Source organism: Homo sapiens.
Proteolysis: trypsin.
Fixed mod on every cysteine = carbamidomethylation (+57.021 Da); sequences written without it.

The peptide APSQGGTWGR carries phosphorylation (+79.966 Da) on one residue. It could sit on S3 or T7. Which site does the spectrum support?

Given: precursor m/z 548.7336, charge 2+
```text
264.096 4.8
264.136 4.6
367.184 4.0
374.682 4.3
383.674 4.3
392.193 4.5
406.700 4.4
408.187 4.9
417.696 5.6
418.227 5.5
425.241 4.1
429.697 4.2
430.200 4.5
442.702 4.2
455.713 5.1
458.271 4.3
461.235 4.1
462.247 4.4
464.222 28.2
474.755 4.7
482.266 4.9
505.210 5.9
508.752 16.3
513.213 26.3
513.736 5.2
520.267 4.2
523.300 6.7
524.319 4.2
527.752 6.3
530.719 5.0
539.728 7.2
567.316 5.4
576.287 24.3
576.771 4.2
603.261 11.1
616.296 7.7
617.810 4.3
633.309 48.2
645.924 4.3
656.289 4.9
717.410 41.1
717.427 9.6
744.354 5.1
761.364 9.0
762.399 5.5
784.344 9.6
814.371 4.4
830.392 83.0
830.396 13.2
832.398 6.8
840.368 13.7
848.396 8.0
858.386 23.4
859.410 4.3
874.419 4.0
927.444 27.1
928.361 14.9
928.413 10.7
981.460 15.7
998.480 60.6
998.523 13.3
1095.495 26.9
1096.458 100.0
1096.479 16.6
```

The observation of y5 at 576.287, y6 at 633.309 and y7 at 761.364 is consistent with S3 and inconsistent with T7. The modification resides on S3; written in full, APS(ph)QGGTWGR.

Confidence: confident
Marked peaks:
ion	m/z
y3	418.227
y5	576.287
y6	633.309
y7	761.364
y8	928.361
y9^2	513.213
y7-NH3	744.354
y8-H3PO4	830.392
y9-H3PO4	927.444
y9-H3PO4^2	464.222
prec-H2O^2	539.728
prec	1096.458